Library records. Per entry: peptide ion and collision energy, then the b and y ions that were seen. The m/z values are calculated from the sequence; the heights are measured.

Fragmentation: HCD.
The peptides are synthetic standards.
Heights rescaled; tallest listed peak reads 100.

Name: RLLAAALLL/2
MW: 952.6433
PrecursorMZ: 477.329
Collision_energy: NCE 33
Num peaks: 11
132.102 11 y1
245.186 15 y2
263.179 1 b5^2
298.698 2 b6^2
355.240 1 b7^2
383.277 1 b3
454.314 1 b4
525.351 10 b5
596.388 61 b6
709.472 100 b7
822.556 17 b8

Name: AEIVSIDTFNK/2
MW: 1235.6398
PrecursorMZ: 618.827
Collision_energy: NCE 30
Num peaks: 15
147.113 21 y1
201.087 83 b2
261.156 15 y2
314.171 58 b3
408.224 9 y3
413.239 8 b4
462.245 2 y8^2
500.271 4 b5
509.272 16 y4
624.299 21 y5
737.383 22 y6
824.415 100 y7
923.483 60 y8
976.499 3 b9
1036.567 26 y9

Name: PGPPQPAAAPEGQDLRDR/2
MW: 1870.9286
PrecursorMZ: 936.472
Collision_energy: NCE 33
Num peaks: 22
155.081 15 b2
175.119 58 y1
252.134 8 b3
290.146 3 y2
349.187 8 b4
477.246 36 b5
559.331 33 y4
645.336 3 b7
698.352 14 y13^2
716.373 8 b8
787.410 15 b9
810.908 8 y15^2
849.416 4 b17^2
859.434 100 y16^2
859.438 100 y7
887.945 37 y17^2
1013.505 11 b11
1085.533 8 y9
1156.571 2 y10
1313.612 13 b14
1395.698 9 y13
1697.824 14 b17

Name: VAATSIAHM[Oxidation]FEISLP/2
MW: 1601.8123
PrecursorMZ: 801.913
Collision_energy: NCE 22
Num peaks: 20
116.071 46 y1
171.113 2 b2
229.155 24 y2
242.150 2 b3
316.187 9 y3
343.198 3 b4
429.271 2 y4
523.260 3 b10^2
543.314 2 b6
587.782 73 b11^2
630.818 7 y11^2
644.324 67 b12^2
687.840 100 b13^2
744.382 16 b14^2
898.445 3 b9
1045.514 6 b10
1174.556 24 b11
1287.640 21 b12
1374.672 19 b13
1487.756 13 b14

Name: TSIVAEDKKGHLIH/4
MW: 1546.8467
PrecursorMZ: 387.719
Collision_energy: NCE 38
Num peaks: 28
156.077 100 y1
189.087 8 b2
191.626 1 y3^2
260.156 1 y4^2
269.161 15 y2
278.177 1 y7^3
288.666 1 y5^2
302.171 1 b3
316.519 1 y8^3
352.714 1 y6^2
382.245 4 y3
383.212 1 y10^3
401.239 1 b4
416.235 1 y11^3
416.761 4 y7^2
474.275 3 y8^2
519.304 2 y4
538.796 1 y9^2
574.315 5 y10^2
576.325 5 y5
623.849 1 y11^2
640.354 1 b12^2
680.391 1 y12^2
704.420 4 y6
832.515 1 y7
947.542 1 y8
1076.585 1 y9
1147.622 1 y10

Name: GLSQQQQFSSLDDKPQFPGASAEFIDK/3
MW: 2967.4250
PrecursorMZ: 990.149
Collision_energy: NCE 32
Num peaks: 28
147.113 23 y1
171.113 30 b2
258.145 7 b3
262.140 36 y2
375.224 19 y3
386.203 8 b4
514.262 15 b5
517.761 10 y10^2
522.292 24 y4
642.321 14 b6
651.335 8 y5
703.851 12 y13^2
722.372 9 y6
767.899 10 y14^2
809.404 14 y7
825.412 12 y15^2
882.926 12 y16^2
917.448 8 b8
937.463 13 y9
939.468 8 y17^2
982.984 14 y18^2
1026.500 24 y19^2
1034.515 100 y10
1100.034 25 y20^2
1164.063 12 y21^2
1181.584 24 y11
1228.092 11 y22^2
1406.695 64 y13

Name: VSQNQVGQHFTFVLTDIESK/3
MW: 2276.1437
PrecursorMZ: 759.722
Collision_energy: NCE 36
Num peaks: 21
147.113 43 y1
187.108 41 b2
234.145 100 y2
363.187 34 y3
429.209 46 b4
476.271 44 y4
557.268 15 b5
591.298 30 y5
656.336 6 b6
692.346 54 y6
718.875 10 y12^2
805.430 52 y7
811.415 10 y14^2
860.949 12 y15^2
904.499 23 y8
982.000 5 y17^2
1051.567 23 y9
1152.615 27 y10
1299.683 16 y11
1373.660 5 b12
1621.822 6 y14